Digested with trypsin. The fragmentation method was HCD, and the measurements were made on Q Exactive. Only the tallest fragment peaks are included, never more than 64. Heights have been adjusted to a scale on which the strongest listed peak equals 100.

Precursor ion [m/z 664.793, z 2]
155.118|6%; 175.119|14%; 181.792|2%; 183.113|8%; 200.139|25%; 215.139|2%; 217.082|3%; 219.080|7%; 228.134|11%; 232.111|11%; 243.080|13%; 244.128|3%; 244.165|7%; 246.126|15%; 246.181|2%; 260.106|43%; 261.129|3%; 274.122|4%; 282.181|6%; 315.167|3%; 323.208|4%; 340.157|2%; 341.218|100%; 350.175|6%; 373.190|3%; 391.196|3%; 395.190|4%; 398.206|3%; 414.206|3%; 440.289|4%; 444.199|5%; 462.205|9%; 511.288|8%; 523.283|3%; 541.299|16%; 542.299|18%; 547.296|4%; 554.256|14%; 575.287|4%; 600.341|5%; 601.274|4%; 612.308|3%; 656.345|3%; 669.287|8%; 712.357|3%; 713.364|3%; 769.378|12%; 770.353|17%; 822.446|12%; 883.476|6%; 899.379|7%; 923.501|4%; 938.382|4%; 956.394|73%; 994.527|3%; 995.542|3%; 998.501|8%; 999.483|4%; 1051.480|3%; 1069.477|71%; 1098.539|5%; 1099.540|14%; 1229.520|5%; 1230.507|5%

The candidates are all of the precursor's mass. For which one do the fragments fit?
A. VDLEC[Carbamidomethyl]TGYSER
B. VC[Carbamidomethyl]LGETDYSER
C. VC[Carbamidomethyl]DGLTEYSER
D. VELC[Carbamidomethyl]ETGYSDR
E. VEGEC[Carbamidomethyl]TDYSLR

B
Matching b and y ions: 5 for A, 11 for B, 7 for C, 2 for D and 2 for E.

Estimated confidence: 0.99
Matched peaks: y1 at 175.119 | y3 at 391.196 | y4 at 554.256 | y5 at 669.287 | y7 at 899.379 | y8 at 956.394 | y9 at 1069.477 | y10 at 1229.520 | b2 at 260.106 | b3 at 373.190 | b8 at 938.382 | y9-H2O at 1051.480 | a2 at 232.111